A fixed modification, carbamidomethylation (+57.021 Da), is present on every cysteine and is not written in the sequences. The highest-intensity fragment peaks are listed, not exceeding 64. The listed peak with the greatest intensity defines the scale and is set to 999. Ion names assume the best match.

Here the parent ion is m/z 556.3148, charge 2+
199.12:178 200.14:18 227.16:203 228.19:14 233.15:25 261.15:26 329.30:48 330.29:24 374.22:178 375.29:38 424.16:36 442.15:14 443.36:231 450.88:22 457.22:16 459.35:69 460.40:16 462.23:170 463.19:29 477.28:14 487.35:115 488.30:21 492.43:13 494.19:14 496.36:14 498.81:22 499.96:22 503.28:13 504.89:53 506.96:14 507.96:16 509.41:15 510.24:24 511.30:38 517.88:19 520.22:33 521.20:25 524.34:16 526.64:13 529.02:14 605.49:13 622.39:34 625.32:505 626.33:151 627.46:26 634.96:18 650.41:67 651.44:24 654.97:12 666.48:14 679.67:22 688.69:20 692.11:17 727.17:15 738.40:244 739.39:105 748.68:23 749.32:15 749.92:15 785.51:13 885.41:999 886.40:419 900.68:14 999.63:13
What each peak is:
462.23	y4+
625.32	y5+ +Y
738.40	y6+ +L
885.41	y7+ +F
443.36	y7++
499.96	y8++ +I
227.16	b2+ +LI
374.22	b3+ +F
487.35	b4+ +L
650.41	b5+ +Y
199.12	a2+
459.35	a4+
622.39	a5+
375.29	b3+ M+1
463.19	y4+ M+1
488.30	b4+ M+1
626.33	y5+ M+1
651.44	b5+ M+1
739.39	y6+ M+1
886.40	y7+ M+1
Matches: {"LIFLYPMSK": "almost certain"}
Calculated mass: 1110.6147 Da; Bonds covered: 5 of 8; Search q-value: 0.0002; Source protein: Amidinotransferase (TCDM_02841, V5B5E2)

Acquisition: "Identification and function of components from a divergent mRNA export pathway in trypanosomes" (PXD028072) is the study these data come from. Sample origin: Trypanosoma cruzi Dm28c. Recorded for this sample: strain: Dm28c; genotype: wild type. Enzyme: trypsin. Analysis was carried out on LTQ Orbitrap XL ETD. Fragment tolerance: 0.5 m/z.